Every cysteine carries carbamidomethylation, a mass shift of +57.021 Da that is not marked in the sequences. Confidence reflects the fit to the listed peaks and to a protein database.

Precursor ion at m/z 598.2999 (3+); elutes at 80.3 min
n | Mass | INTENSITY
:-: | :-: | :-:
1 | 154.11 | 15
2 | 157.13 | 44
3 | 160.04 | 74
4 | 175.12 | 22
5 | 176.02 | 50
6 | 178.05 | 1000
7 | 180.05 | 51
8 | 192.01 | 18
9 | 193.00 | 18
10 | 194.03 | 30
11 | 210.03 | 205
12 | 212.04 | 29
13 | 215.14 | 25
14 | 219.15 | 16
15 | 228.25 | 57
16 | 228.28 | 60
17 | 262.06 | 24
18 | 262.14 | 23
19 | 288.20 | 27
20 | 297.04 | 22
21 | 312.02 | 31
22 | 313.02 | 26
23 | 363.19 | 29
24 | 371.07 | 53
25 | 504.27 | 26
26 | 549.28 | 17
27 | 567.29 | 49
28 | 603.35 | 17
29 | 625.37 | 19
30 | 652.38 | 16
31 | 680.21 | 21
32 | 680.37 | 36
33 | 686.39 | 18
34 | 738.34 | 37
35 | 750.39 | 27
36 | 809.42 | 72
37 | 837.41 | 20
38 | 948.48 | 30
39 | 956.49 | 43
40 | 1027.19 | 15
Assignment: RPEPSLEFVM[+15.9949]EVTDK
ID confidence: fairly confident, 90%
Other contenders: n/a
PTMs: oxidation on M10 | Formula: C78H125N19O27S | Share of listed intensity explained: 14% | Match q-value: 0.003 | Order not fixed by the main ion series: R1-S5, M10-V12, D14-K15
Ions assigned:
262.14 y(2)
363.19 y(3)
549.28 b(5)-H2O
567.29 b(5)
652.38 a(6)
680.37 b(6)
738.34 y(6)
809.42 b(7)
837.41 y(7)
956.49 b(8)

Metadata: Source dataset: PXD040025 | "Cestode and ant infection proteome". Organism: Temnothorax nylanderi. Proteolysis: trypsin. Spectra were acquired by HCD fragmentation; the instrument was Q Exactive HF.